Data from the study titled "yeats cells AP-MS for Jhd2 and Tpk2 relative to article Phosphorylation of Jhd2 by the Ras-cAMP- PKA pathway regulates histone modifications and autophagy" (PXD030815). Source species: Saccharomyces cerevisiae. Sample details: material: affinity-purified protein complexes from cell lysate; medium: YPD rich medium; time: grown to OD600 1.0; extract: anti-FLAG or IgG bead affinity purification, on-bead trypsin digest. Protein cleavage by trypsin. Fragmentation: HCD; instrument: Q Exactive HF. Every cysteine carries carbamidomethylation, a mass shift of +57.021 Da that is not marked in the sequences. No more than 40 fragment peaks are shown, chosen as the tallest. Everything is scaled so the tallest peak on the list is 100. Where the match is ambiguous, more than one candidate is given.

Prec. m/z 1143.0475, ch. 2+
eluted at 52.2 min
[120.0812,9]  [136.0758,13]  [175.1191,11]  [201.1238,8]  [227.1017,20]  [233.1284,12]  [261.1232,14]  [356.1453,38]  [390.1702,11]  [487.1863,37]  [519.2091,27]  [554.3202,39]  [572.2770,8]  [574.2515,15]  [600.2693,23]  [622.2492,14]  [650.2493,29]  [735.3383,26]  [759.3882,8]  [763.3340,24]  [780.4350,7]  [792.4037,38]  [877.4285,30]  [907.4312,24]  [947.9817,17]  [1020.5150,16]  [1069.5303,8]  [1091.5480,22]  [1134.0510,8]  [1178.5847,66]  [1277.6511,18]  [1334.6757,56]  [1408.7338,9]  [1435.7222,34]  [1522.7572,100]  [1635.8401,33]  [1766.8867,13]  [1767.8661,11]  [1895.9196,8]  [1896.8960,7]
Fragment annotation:
136.0758,imm Y
175.1191,y1
201.1238,internal-IS
227.1017,internal-PE
233.1284,a2
261.1232,b2
356.1453,internal-PEE
390.1702,b3
487.1863,internal-PEEM
519.2091,b4
600.2693,internal-PEEMI
650.2493,b5
735.3383,a6
763.3340,b6
792.4037,y7
907.4312,y8
1020.5150,y9
1091.5480,y10
1178.5847,y11
1277.6511,y12
1334.6757,y13
1435.7222,y14
1522.7572,y15
1635.8401,y16
1766.8867,y17
1895.9196,y18
Putative IDs:
1) YPEEMISTGVSAIDTMNSIAR: 99%
Calculated mass: 2284.0715 Da
Matched intensity: 79%
Bonds covered: 14 of 20
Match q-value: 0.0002
Species: Saccharomyces cerevisiae
Precursor neutral mass: 2284.080 Da
Termini: one end was not made by the enzyme
Residues the ladder does not order: Y1-P2, T15-A20